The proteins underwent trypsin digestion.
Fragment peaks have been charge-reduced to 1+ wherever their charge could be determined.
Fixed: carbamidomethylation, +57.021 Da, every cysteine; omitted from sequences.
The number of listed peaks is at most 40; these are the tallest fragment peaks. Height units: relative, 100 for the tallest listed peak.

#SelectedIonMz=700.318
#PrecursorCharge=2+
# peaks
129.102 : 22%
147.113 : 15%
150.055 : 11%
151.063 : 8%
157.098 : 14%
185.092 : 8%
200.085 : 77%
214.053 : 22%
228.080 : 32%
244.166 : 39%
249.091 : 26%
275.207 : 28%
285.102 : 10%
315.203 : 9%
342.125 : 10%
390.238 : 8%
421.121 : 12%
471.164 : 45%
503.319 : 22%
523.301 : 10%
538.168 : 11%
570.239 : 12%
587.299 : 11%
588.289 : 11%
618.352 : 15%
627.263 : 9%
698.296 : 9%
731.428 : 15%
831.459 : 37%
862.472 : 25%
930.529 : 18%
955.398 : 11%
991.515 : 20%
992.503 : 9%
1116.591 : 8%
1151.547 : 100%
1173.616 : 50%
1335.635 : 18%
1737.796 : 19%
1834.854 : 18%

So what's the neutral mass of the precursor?
1398.621 Da; that is (m/z − 1.00728) times 2.

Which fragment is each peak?
129.10: y1-H2O
147.11: y1
185.09: b2-CH4SO
249.09: b2
275.21: y2
390.24: y3
421.12: int(CEM)
503.32: y4
538.17: b4
618.35: y5
627.26: b10++
731.43: y6
862.47: y7
991.52: y8
1151.55: y9

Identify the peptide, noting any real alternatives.
1. TM[Oxidation]CEMLDLDKK (prob. 99%)